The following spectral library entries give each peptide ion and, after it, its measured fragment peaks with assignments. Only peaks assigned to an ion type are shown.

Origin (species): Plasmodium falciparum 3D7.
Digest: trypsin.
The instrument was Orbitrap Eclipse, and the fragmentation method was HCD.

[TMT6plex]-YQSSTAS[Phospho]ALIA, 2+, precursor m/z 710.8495
<peaks>
136.076  9 <imm. Y>
203.139  13 <y(2)>
230.170  49 <whole tag>
365.238  5 <a(1)>
393.233  13 <b(1)>
521.292  28 <b(2)>
580.329  4 <a(3)>
590.313  6 <b(3)-H2O>
608.324  34 <b(3)>
667.361  6 <a(4)>
677.345  19 <b(4)-H2O>
695.356  44 <b(4)>
768.409  7 <a(5)>
778.393  23 <b(5)-H2O>
796.404  35 <b(5)>
849.430  5 <b(6)-H2O>
867.441  15 <b(6)>
936.462  100 <b(7)-H3PO4>
1007.499  86 <b(8)-H3PO4>
1120.582  19 <b(9)-H3PO4>
</peaks>
Assignment confidence: 95%

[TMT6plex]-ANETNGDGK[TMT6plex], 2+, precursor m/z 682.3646
<peaks>
230.170  100 <whole tag>
273.212  17 <a(1)>
301.207  19 <b(1)>
376.276  14 <y(1)>
387.255  3 <a(2)>
415.250  16 <b(2)>
433.297  69 <y(2)>
516.298  14 <a(3)>
544.292  20 <b(3)>
548.324  5 <y(3)>
605.345  12 <y(4)>
617.345  4 <a(4)>
645.340  9 <b(4)>
673.357  5 <p-H2O++>
673.851  12 <p-NH3++>
702.362  3 <y(5)-NH3>
719.388  11 <y(5)>
731.388  4 <a(5)>
759.382  10 <b(5)>
816.404  4 <b(6)>
820.435  16 <y(6)>
914.403  6 <b(7)-NH3>
931.430  32 <b(7)>
949.476  8 <y(7)>
988.449  6 <b(8)>
1063.519  12 <y(8)>
</peaks>
Assignment confidence: 99%